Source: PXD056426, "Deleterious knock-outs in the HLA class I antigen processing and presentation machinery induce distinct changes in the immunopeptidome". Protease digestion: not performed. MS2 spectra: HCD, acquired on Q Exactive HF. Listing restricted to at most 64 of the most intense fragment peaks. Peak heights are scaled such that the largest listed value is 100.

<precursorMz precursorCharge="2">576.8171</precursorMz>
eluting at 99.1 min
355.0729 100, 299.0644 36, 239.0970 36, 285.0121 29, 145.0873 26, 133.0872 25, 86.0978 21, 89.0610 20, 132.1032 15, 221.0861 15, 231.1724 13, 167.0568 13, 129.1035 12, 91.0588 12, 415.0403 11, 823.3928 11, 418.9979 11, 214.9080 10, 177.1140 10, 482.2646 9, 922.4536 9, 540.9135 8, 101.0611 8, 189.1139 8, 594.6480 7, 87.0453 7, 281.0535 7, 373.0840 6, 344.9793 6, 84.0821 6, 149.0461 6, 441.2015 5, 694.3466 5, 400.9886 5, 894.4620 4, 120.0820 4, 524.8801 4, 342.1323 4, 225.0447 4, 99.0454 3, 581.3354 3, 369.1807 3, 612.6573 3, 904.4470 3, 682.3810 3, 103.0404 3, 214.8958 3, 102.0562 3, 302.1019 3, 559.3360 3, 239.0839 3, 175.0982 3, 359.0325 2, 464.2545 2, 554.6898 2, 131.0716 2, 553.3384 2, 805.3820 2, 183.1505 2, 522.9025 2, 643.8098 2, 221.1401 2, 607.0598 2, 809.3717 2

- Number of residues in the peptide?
  10 residues.

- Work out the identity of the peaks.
  y1	132.1032
y2	231.1724
b3	369.1807
b4	482.2646
b6	694.3466
b7	823.3928
b8	922.4536
b4-H2O	464.2545
b7-H2O	805.3820
b8-H2O	904.4470
a8	894.4620
imm. K-NH3	84.0821
imm. L/I	86.0978
imm. E	102.0562

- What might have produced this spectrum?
  (pyro)-QEKLPDEVVL
Confidence: confident, 99%

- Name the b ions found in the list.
  b3, b4, b6, b7 and b8.

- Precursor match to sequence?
  The computed m/z is 576.8110; the error is therefore +10.6 ppm.

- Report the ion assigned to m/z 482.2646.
  Ion b4 is the peak at m/z 482.2646: the first 4 residues (QEKL), charge 1+.